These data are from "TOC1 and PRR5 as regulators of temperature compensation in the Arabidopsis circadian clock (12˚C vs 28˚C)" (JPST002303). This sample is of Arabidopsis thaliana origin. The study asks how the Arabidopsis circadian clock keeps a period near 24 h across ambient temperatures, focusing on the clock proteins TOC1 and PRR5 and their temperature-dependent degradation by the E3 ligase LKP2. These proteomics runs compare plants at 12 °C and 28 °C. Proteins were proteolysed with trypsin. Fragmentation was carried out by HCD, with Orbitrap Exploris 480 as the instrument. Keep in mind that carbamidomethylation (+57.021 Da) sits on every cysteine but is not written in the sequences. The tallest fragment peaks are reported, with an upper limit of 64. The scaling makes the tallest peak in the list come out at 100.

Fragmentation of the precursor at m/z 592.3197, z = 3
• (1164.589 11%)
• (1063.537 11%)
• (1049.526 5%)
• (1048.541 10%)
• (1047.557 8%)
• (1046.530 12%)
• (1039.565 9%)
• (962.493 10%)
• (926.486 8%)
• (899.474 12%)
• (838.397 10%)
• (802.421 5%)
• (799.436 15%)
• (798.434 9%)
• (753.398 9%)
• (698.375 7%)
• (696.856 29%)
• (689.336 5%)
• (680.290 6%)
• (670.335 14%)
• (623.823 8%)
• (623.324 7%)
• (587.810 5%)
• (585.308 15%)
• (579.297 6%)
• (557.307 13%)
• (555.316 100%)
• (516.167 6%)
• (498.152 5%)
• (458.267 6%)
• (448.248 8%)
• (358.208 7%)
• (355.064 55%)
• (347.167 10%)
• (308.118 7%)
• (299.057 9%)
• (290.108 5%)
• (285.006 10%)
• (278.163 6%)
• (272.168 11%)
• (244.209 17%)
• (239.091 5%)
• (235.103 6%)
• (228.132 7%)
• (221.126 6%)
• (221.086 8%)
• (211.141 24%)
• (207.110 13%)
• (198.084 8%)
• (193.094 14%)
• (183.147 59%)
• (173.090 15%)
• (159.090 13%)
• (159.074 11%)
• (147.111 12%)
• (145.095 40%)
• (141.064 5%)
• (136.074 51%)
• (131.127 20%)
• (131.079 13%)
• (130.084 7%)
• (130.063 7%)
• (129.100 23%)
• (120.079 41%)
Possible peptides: {"TAPIFAQFTKDPSVPR": "near certain, 99%"}
Modified residues: none | Formula: C82H127N21O23 | Precursor mass error: -2.3 ppm | Cleavages seen: 11 of 15 | Stretches of unproven order: T1-A2, Q7-F8, S13-V14, P15-R16
Assigned peaks:
m/z 555.32: y5
m/z 120.08: imm F
m/z 145.10: a2
m/z 696.86: y12^2
m/z 173.09: b2
m/z 670.34: y6
m/z 899.47: y8
m/z 272.17: y2
m/z 347.17: internal FAQ
m/z 753.40: y13^2
m/z 798.43: y7
m/z 623.82: y11^2 M+1
m/z 623.32: y11^2
m/z 358.21: internal PIF
m/z 278.16: y5^2
m/z 458.27: y4
m/z 221.13: y4-NH3^2
m/z 579.30: y10-NH3^2
m/z 587.81: y10^2